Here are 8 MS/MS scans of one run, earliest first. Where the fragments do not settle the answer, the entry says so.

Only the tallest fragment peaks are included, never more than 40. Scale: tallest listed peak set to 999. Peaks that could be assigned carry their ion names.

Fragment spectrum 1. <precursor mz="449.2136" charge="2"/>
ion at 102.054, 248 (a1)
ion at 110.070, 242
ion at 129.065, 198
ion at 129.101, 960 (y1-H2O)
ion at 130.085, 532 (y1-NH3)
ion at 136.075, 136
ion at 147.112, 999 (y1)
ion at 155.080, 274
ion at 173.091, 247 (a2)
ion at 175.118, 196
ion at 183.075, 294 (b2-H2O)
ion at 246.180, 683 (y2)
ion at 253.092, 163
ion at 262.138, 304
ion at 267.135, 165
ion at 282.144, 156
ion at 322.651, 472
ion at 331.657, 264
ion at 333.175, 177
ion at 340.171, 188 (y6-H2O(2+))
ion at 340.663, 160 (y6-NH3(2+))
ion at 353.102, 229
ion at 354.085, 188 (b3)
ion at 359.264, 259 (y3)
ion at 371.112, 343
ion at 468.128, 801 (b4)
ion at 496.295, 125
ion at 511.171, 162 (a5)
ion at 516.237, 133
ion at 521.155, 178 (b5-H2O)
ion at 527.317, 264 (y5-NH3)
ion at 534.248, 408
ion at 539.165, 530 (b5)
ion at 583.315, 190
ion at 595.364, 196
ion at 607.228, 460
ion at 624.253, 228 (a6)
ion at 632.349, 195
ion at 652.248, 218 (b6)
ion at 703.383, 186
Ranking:
1) EAENALVK, carrying an aluminium ion in place of three protons (+23.958 Da) at an undetermined site 0.90
Observed mass: 896.413 Da

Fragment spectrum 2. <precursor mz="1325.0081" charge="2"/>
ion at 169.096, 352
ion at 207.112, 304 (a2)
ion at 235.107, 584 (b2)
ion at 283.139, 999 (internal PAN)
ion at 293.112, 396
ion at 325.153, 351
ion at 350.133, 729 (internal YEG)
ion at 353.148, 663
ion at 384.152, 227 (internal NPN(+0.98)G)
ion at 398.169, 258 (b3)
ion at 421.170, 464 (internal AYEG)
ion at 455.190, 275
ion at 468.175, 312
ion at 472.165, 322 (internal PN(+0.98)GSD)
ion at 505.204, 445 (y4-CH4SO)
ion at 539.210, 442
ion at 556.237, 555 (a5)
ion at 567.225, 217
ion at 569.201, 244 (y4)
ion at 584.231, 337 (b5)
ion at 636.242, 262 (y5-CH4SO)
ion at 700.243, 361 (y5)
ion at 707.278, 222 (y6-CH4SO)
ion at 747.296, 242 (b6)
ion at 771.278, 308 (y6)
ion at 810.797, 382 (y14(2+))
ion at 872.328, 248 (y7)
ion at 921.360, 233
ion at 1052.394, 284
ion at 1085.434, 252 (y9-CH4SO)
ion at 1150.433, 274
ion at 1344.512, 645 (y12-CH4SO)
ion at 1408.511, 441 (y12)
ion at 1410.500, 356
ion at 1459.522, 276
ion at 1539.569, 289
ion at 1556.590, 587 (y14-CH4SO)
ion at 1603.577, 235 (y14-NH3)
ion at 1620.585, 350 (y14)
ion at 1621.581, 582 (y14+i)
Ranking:
1) YAYEGYPANPN(+0.98)GSDYNTAMM(+15.99)C(+57.02)DK 0.80
2) YAYEGYPANPNGSDYN(+0.98)TAMM(+15.99)C(+57.02)DK 0.10
Observed mass: 2648.002 Da

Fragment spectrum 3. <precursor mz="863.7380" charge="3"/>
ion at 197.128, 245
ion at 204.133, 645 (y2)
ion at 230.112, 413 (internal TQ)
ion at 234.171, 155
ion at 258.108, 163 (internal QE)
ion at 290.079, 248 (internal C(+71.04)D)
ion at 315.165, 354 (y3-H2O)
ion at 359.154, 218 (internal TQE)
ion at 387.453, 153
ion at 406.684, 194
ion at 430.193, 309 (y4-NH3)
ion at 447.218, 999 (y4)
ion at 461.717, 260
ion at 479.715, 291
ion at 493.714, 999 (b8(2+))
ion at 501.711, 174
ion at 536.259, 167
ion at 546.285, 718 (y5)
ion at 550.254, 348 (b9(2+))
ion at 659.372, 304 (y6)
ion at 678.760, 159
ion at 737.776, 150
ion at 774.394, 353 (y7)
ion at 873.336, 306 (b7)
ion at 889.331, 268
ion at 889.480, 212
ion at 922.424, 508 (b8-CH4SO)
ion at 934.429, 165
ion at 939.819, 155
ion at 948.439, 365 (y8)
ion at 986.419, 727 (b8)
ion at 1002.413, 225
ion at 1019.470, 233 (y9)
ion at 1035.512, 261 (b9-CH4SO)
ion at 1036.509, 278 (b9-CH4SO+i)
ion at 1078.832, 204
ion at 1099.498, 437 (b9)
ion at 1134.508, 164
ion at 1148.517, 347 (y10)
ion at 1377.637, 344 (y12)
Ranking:
1) HKM(+15.99)DSEELIITQEAC(+71.04)DIVNEGK 0.85
2) something else 0.15
Matched intensity: 75%
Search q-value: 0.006
Observed mass: 2588.192 Da
Order not shown by the fragments: H1-E7, T11-Q12, N19-E20, G21-K22

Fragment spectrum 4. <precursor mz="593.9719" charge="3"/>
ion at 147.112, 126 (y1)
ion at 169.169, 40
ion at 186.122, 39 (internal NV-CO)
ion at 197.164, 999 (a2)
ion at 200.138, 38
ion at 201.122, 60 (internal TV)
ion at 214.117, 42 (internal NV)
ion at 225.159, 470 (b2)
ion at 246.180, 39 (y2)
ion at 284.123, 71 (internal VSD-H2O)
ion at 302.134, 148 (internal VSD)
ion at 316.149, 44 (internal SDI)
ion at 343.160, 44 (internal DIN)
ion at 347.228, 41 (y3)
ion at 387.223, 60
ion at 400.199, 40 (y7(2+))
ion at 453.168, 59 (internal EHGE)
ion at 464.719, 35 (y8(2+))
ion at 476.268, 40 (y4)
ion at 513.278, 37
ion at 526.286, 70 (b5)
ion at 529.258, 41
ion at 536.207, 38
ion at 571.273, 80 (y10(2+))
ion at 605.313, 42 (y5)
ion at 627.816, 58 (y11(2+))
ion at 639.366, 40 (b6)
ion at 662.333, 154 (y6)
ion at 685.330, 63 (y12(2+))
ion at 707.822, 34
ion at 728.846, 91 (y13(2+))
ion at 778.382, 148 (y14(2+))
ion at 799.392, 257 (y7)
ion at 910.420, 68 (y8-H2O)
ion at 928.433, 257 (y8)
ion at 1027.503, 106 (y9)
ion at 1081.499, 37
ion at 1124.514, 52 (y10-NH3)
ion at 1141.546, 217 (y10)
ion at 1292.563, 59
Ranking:
1) (+26.02)-VVVSDINVEHGEETVK 0.80
2) something else 0.20
Observed mass: 1778.894 Da

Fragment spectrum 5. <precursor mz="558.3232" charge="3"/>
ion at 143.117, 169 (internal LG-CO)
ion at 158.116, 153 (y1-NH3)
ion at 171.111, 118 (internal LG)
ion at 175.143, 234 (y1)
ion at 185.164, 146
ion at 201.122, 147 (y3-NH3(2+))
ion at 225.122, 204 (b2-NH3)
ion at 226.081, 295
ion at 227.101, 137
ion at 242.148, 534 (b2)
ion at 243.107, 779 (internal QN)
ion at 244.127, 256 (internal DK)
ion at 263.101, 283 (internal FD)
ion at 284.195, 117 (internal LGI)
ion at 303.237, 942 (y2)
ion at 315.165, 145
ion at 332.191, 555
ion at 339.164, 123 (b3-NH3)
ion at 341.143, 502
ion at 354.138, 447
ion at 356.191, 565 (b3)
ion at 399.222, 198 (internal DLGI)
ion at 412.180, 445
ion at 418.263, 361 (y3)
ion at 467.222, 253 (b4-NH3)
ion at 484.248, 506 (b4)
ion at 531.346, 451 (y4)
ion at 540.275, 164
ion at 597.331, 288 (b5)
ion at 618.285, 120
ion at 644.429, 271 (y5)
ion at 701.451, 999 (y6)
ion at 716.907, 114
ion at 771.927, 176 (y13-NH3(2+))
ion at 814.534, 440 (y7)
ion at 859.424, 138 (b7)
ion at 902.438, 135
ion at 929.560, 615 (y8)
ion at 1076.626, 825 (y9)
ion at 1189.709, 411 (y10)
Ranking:
1) IQNQLFDLGIIDKK(+28.03) 0.90
Matched intensity: 77%
Observed mass: 1671.948 Da
Order not shown by the fragments: I1-Q2

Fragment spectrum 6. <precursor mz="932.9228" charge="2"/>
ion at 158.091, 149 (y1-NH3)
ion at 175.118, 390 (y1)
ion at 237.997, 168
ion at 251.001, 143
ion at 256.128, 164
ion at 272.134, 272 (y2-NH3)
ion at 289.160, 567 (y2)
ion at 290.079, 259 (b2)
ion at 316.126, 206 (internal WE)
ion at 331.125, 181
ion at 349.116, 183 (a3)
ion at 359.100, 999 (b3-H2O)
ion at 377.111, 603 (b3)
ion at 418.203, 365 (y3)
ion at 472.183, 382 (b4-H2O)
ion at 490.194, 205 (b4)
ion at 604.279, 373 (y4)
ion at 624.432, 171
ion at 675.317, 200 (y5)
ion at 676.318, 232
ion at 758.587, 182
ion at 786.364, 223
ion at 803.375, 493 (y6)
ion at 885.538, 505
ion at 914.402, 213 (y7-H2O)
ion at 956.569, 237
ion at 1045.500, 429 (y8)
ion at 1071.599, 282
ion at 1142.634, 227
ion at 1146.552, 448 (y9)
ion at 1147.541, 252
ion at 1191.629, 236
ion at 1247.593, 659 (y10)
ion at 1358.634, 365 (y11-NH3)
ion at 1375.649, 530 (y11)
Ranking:
1) (+27.99)-M(+15.99)NSLQTTIEQAWENR 0.90
Matched intensity: 72%
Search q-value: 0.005
Observed mass: 1863.831 Da
Order not shown by the fragments: M1-N2, I8-E9

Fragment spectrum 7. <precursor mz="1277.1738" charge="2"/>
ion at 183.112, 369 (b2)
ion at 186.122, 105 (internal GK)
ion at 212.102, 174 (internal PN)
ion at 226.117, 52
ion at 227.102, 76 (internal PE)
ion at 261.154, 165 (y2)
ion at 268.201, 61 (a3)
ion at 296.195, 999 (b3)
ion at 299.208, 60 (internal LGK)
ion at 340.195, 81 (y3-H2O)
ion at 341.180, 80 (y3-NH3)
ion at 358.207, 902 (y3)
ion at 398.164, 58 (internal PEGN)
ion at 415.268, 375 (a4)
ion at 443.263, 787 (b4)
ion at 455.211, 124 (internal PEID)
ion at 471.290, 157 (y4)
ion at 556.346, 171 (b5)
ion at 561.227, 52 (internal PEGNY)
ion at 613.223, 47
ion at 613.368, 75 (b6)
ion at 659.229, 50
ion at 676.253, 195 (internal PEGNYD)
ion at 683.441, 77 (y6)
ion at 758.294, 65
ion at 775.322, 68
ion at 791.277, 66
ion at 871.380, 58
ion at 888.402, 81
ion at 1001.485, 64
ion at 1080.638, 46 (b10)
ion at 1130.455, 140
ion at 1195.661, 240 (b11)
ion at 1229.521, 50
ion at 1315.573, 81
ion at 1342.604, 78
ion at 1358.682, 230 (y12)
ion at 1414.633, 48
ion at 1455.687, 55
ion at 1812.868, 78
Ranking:
1) (+26.02)-VGLFLGKPEIDPEGNYDVLLPNK 0.90
Matched intensity: 84%
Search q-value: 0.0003
Observed mass: 2552.333 Da
Order not shown by the fragments: V1-G2, K7-I10, P12-D17, V18-L19, N22-K23

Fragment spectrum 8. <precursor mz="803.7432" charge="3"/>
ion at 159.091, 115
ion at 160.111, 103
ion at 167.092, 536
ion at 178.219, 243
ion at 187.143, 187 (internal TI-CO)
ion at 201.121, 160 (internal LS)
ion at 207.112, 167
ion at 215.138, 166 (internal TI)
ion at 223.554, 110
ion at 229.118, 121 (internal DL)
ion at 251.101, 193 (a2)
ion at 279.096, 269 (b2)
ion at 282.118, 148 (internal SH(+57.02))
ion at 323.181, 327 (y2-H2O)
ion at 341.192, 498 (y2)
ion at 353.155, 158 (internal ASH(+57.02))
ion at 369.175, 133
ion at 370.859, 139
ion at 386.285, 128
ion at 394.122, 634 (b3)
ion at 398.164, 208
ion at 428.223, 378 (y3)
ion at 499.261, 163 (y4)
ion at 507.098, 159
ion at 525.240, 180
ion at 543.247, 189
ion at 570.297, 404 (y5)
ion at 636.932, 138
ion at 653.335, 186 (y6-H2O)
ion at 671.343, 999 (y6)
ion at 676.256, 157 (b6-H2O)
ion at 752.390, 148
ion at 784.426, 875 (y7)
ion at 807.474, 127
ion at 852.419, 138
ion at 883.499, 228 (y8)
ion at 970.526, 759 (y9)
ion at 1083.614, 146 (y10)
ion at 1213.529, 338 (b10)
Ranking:
1) YDDAQTIYKDLLSVLTAASH(+57.02)K 0.70
2) YDDAQTIYKDLLSVLTAASHK(+57.02) 0.05
3) something else 0.25
Localization is not certain.
Observed mass: 2408.208 Da

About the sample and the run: The sample was obtained from Flavobacterium johnsoniae UW101. Conditions of this sample: strain: UW101; material: soluble fraction; extract: SDS-PAGE gel bands, trypsin digest. The proteins were cleaved with trypsin. MS used: Orbitrap Fusion Lumos.